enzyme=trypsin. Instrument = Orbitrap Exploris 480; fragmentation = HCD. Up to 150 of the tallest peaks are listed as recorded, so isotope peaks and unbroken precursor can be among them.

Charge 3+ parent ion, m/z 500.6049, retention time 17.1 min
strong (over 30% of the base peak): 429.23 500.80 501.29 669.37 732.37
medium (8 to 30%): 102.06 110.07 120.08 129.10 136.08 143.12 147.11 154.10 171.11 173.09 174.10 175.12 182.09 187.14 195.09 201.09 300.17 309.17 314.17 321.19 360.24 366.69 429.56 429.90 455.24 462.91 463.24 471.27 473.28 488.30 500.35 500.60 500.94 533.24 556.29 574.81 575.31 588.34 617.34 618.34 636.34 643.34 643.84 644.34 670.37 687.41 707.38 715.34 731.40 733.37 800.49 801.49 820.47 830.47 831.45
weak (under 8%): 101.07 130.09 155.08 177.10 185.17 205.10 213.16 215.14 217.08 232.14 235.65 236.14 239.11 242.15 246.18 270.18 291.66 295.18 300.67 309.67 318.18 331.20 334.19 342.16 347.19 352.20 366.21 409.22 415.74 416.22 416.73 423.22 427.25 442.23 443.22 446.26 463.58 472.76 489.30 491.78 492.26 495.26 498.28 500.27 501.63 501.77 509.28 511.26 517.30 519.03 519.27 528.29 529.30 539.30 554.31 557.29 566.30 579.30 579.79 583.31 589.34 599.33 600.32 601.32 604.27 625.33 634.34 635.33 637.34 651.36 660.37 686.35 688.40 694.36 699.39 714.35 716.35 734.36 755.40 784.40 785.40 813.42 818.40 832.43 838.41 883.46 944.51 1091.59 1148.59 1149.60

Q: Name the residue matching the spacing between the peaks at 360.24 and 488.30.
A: They sit 128.06 apart, and that matches glutamine (Q) (residue mass 128.06).

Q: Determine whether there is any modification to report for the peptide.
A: Modifications to report: none.

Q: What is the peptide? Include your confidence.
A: LTHGFLVDEQGRK (confidence 0.99)

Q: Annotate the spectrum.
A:
* 101.07 = imm Q
* 102.06 = imm E
* 110.07 = imm H
* 120.08 = imm F
* 129.10 = y1-18
* 130.09 = y1-17
* 147.11 = y1
* 177.10 = internal GF-28
* 185.17 = internal LV-28
* 187.14 = a2
* 195.09 = internal HG
* 205.10 = internal GF
* 213.16 = internal LV
* 215.14 = b2
* 236.14 = y4-17(2+)
* 239.11 = internal TH
* 300.17 = y5-18(2+)
* 300.67 = y5-18(2+)+i
* 309.17 = y5(2+)
* 309.67 = y5(2+)+i
* 318.18 = internal GFL
* 334.19 = b3-18
* 342.16 = internal HGF
* 352.20 = b3
* 360.24 = y3
* 366.69 = y6(2+)
* 409.22 = b4
* 416.22 = y7(2+)
* 429.23 = y11(3+)
* 429.56 = y11(3+)+i
* 429.90 = y11(3+)+2i
* 442.23 = b8(2+)
* 455.24 = internal HGFL
* 462.91 = y12(3+)
* 463.24 = y12(3+)+i
* 463.58 = y12(3+)+2i
* 471.27 = y4-17
* 472.76 = y8(2+)
* 488.30 = y4
* 489.30 = y4+i
* 500.60 = precursor(3+)
* 500.94 = precursor(3+)+i
* 528.29 = a5
* 529.30 = a5+i
* 556.29 = b5
* 557.29 = b5+i
* 566.30 = y10-17(2+)
* 574.81 = y10(2+)
* 575.31 = y10(2+)+i
* 599.33 = y5-18
* 600.32 = y5-17
* 617.34 = y5
* 618.34 = y5+i
* 634.34 = y11-18(2+)
* 643.34 = y11(2+)
* 643.84 = y11(2+)+i
* 651.36 = b6-18
* 669.37 = b6
* 714.35 = y6-18
* 715.34 = y6-17
* 732.37 = y6
* 733.37 = y6+i
* 813.42 = y7-18
* 831.45 = y7
* 883.46 = b8
* 944.51 = y8
* 1091.59 = y9
* 1148.59 = y10
* 1149.60 = y10+i